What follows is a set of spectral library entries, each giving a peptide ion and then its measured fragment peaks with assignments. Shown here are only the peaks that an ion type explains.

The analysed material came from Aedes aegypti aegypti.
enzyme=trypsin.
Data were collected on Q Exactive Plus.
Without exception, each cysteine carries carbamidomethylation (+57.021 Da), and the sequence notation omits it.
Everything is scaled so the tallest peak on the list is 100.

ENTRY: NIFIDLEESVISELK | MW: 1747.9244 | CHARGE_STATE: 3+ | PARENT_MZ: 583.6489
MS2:
{102.055, 50} "imm E"
{120.081, 36} "imm F"
{129.102, 10} "y1-H2O"
{130.086, 6} "y1-NH3"
{147.113, 16} "y1"
{183.113, 20} "int IS-H2O"
{199.071, 6} "int ES-H2O"
{200.139, 100} "a2"
{201.123, 16} "int IS"
{217.081, 12} "int ES"
{228.134, 41} "b2"
{229.118, 16} "int ID"
{233.164, 28} "int IF-CO"
{243.133, 7} "int LE"
{260.196, 27} "y2"
{261.159, 11} "int IF"
{312.156, 12} "int ISE-H2O"
{330.164, 13} "int ISE"
{358.159, 7} "int DLE"
{371.228, 10} "y3-H2O"
{375.202, 28} "b3"
{376.185, 25} "int FID"
{389.238, 8} "y3"
{443.253, 6} "int ISEL"
{476.271, 54} "y4"
{488.286, 7} "b4"
{589.355, 72} "y5"
{603.313, 17} "b5"
{688.421, 22} "y6"
{716.397, 8} "b6"
{775.455, 34} "y7"
{845.438, 6} "b7"
{904.496, 22} "y8"
{1033.538, 9} "y9"
{1261.648, 8} "y11"
END
Reliability: confident, 99%

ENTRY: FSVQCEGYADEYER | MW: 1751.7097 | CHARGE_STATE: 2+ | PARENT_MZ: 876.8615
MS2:
{101.071, 26} "imm Q"
{120.081, 31} "imm F"
{136.076, 16} "imm Y"
{159.112, 7} "int SV-CO"
{175.118, 29} "y1"
{187.107, 13} "int SV"
{207.113, 18} "a2"
{217.097, 19} "b2-H2O"
{228.134, 27} "int VQ"
{235.106, 32} "b2"
{316.165, 28} "b3-H2O"
{467.225, 15} "y3"
{596.267, 31} "y4"
{701.270, 35} "y11-H2O(2+)"
{711.297, 32} "y5"
{782.329, 52} "y6"
{945.385, 25} "y7"
{1002.412, 82} "y8"
{1113.444, 12} "y9-H2O"
{1131.460, 55} "y9"
{1291.490, 100} "y10"
{1402.530, 27} "y11-NH3"
{1419.542, 38} "y11"
{1518.607, 12} "y12"
END
Reliability: confident, 99%

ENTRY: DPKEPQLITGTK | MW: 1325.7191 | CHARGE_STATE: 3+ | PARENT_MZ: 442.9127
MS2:
{101.071, 10} "imm Q"
{102.055, 10} "imm E"
{129.102, 57} "y1-H2O"
{130.086, 24} "y1-NH3"
{147.113, 48} "y1"
{199.180, 51} "int LI-CO"
{226.118, 15} "int PQ"
{226.154, 12} "int PK"
{227.175, 14} "int LI"
{248.160, 16} "y2"
{305.181, 35} "y3"
{341.181, 11} "b3"
{355.198, 20} "int PKE"
{388.219, 13} "y4-H2O"
{406.229, 100} "y4"
{470.223, 41} "b4"
{519.314, 52} "y5"
{580.309, 13} "int PKEPQ"
{632.397, 39} "y6"
{808.416, 10} "b7"
END
Reliability: confident, 99%

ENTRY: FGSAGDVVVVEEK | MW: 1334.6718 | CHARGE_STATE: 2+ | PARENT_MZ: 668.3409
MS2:
{102.055, 6} "imm E"
{120.081, 100} "imm F"
{129.102, 31} "y1-H2O"
{130.086, 7} "y1-NH3"
{131.082, 8} "int SA-CO"
{147.113, 16} "y1"
{159.076, 7} "int SA"
{177.101, 11} "a2"
{205.097, 35} "b2"
{258.144, 8} "y2-H2O"
{274.118, 18} "b3-H2O"
{276.157, 12} "y2"
{292.129, 19} "b3"
{371.194, 6} "int GDVV"
{387.186, 11} "y3-H2O"
{405.200, 9} "y3"
{504.265, 21} "y4"
{603.334, 17} "y5"
{702.401, 22} "y6"
{801.473, 11} "y7"
{916.491, 7} "y8"
{973.517, 30} "y9"
{1044.568, 14} "y10"
{1131.597, 9} "y11"
{1188.602, 11} "y12"
END
Reliability: confident, 99%

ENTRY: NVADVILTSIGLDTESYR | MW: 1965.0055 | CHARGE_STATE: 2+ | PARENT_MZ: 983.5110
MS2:
{136.076, 10} "imm Y"
{175.119, 17} "y1"
{186.123, 47} "a2"
{214.118, 59} "b2"
{285.155, 16} "b3"
{286.139, 19} "int VAD"
{383.155, 9} "b4-NH3"
{399.224, 10} "int ADVI"
{400.182, 70} "b4"
{425.214, 17} "y3"
{471.256, 20} "a5"
{482.221, 12} "b5-NH3"
{499.250, 51} "b5"
{584.341, 8} "a6"
{595.307, 12} "b6-NH3"
{612.334, 30} "b6"
{655.303, 41} "y5"
{708.393, 7} "b7-NH3"
{725.419, 14} "b7"
{770.329, 18} "y6"
{883.414, 18} "y7"
{940.435, 100} "y8"
{1053.519, 38} "y9"
{1140.552, 67} "y10"
{1241.599, 100} "y11"
{1336.676, 7} "y12-H2O"
{1354.684, 91} "y12"
{1467.766, 63} "y13"
{1566.836, 13} "y14"
{1681.867, 15} "y15"
{1752.900, 14} "y16"
END
Reliability: confident, 99%